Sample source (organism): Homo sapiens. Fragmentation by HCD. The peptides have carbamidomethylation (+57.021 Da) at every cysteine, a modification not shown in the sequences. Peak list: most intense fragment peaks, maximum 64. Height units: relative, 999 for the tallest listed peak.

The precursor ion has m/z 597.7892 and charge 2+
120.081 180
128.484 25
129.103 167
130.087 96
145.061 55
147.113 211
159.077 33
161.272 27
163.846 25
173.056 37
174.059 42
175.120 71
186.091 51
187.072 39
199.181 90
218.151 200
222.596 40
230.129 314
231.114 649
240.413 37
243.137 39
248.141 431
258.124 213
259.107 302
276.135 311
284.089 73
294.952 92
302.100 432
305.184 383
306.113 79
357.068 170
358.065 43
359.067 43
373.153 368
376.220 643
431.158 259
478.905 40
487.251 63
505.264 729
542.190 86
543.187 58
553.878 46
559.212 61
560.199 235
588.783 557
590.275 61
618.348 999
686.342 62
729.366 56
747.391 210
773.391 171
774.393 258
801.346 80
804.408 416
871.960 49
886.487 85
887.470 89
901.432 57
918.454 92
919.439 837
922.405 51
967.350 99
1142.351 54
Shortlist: {"QFN(deam)GELEASAK": "99%"}
Formula: C51H79N13O20; Cleavages seen: 9 of 10; Protein match: Bcl-2-like protein 15 (BCL2L15, Q5TBC7); Location: 63-73; Taxon: Homo sapiens; Order taken from the database: Q1-F2
Assignments:
120.081 180 imm F
128.484 25 none
129.103 167 y1-H2O
130.087 96 y1-NH3
145.061 55 internal N(deam)G-CO
147.113 211 y1
159.077 33 internal AS
161.272 27 none
163.846 25 none
173.056 37 internal N(deam)G
174.059 42 none
175.120 71 none
186.091 51 none
187.072 39 internal GE
199.181 90 none
218.151 200 y2
222.596 40 none
230.129 314 none
231.114 649 none
240.413 37 none
243.137 39 internal EL
248.141 431 a2
258.124 213 b2-H2O
259.107 302 b2-NH3
276.135 311 b2
284.089 73 internal N(deam)GE-H2O
294.952 92 none
302.100 432 internal N(deam)GE
305.184 383 y3
306.113 79 none
357.068 170 none
358.065 43 none
359.067 43 none
373.153 368 b3-H2O
376.220 643 y4
431.158 259 b4-NH3
478.905 40 none
487.251 63 y5-H2O
505.264 729 y5
542.190 86 none
543.187 58 none
553.878 46 none
559.212 61 b5-H2O
560.199 235 b5-NH3
588.783 557 precursor-H2O 2+
590.275 61 none
618.348 999 y6
686.342 62 none
729.366 56 none
747.391 210 y7
773.391 171 none
774.393 258 none
801.346 80 b7-H2O
804.408 416 y8
871.960 49 none
886.487 85 none
887.470 89 none
901.432 57 y9-H2O
918.454 92 none
919.439 837 y9
922.405 51 none
967.350 99 none
1142.351 54 none